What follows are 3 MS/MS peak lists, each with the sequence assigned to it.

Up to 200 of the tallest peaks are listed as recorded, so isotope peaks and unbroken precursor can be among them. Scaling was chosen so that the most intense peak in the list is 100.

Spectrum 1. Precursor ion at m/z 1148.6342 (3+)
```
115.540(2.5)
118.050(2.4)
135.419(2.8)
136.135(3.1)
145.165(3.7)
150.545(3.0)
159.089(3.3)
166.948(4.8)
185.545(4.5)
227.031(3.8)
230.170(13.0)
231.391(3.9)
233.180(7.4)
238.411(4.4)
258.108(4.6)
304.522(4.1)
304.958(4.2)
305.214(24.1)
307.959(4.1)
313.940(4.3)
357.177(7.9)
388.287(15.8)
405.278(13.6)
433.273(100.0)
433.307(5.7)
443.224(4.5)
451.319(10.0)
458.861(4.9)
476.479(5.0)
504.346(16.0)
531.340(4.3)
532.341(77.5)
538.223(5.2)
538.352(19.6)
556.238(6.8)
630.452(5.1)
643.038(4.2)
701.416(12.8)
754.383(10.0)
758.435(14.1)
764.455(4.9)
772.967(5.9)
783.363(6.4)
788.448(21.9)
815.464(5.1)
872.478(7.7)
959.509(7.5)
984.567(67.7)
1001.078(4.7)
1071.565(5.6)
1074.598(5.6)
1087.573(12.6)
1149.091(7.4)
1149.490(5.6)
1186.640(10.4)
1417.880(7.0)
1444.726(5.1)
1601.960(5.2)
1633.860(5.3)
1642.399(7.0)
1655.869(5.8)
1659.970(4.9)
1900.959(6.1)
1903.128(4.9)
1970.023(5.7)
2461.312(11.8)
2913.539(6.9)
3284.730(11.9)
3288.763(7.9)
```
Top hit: (+304.21)-QVPEGGSQVQEVLEDQK(+304.21)PVSYSK(+304.21) [99%]
Precursor error: +1.2 ppm
Bonds covered: 16 of 22
Peaks accounted for:
433.273 b1
532.341 b2
984.567 y6
305.214 intact tag
788.448 y4
538.352 y2
504.346 a2
758.435 b4
405.278 a1
701.416 y3
1087.573 b8
1186.640 b9
451.319 y1
357.177 int. VQE
872.478 b6
959.509 b7
556.238 int. PEGGSQ
772.967 y8^2
433.307 y1-H2O
815.464 b5
764.455 y8-NH3^2
1659.970 y9
1001.078 y12^2
258.108 int. QE
443.224 int. SQVQ

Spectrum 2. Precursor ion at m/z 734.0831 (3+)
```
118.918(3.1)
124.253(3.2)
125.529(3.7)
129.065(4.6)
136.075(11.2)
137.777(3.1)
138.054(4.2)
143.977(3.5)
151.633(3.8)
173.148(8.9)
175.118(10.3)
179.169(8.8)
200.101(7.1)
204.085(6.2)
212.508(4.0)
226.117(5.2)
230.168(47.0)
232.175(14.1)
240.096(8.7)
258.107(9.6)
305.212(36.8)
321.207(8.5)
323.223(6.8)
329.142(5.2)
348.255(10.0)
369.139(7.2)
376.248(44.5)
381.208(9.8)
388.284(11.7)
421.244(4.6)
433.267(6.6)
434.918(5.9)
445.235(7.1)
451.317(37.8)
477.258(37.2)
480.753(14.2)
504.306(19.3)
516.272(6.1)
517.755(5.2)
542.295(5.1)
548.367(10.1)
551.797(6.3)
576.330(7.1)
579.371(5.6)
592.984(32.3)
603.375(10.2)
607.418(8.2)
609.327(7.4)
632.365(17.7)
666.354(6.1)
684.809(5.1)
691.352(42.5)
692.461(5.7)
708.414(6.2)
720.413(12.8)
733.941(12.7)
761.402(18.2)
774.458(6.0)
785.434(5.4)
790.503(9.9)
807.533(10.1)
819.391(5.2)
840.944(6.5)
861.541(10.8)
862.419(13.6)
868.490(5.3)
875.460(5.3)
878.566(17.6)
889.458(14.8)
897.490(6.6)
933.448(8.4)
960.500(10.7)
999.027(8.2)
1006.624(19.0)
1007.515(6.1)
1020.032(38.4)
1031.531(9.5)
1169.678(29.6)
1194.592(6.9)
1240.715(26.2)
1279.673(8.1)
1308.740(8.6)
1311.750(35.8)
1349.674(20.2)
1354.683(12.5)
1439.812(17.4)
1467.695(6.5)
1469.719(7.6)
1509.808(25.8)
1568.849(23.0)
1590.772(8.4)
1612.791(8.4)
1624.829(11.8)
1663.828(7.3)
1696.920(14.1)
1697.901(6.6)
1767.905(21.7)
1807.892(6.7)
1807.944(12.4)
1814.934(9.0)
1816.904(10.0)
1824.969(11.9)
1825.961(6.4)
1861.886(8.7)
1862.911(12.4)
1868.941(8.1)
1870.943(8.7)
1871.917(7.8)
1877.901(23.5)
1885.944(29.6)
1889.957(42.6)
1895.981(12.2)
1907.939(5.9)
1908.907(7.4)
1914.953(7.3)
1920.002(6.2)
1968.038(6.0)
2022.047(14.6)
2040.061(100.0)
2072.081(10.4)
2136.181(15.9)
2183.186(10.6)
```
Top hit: (+304.21)-AQQEQAAYQASLRK(+304.21) [99%]
Precursor error: +0.8 ppm
Bonds covered: 12 of 13
Peaks accounted for:
376.248 b1
451.317 y1
305.212 intact tag
1311.750 y9
1169.678 y7
1240.715 y8
1568.849 y11
504.306 b2
1006.624 y6
761.402 b4
632.365 b3
878.566 y5
1439.812 y10
889.458 b5
1696.920 y12
720.413 y10^2
1807.944 y13-NH3
1824.969 y13
136.075 immonium Y
861.541 y5-NH3
960.500 b6
807.533 y4
348.255 a1
790.503 y4-NH3
1031.531 b7
607.418 y2
576.330 y7-H2O^2
1194.592 b8
1825.961 y13+i
875.460 b13^2
329.142 int. EQA

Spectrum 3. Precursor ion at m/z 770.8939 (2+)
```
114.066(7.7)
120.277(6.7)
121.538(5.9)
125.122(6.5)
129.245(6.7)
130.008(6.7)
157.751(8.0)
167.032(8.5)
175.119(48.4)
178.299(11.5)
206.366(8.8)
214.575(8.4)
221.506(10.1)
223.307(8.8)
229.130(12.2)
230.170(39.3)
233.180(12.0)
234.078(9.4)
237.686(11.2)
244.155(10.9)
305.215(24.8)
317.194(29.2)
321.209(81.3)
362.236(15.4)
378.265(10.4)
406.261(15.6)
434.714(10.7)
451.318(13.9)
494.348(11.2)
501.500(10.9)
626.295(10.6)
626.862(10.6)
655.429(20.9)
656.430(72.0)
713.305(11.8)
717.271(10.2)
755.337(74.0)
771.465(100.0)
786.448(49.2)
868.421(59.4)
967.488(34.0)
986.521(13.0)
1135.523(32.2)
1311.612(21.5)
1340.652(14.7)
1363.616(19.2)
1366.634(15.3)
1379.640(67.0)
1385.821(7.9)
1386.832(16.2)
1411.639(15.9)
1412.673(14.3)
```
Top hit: [+304.2071]-TC[+45.9877]AELVQEAAR [90%]
Peaks accounted for:
755.337 b4
868.421 b5
786.448 y7
175.119 y1
967.488 b6
1135.523 y10
317.194 y3
305.215 intact tag
406.261 b1
986.521 y9
229.130 y2-NH3
626.295 b3
378.265 a1

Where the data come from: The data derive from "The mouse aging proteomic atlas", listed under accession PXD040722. The origin of the sample is Mus musculus. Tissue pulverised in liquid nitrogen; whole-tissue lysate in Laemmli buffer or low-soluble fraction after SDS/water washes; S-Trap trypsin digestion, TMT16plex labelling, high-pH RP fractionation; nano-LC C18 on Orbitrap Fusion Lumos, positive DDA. Protease used: trypsin. Tandem mass spectra were obtained on Orbitrap Fusion Lumos.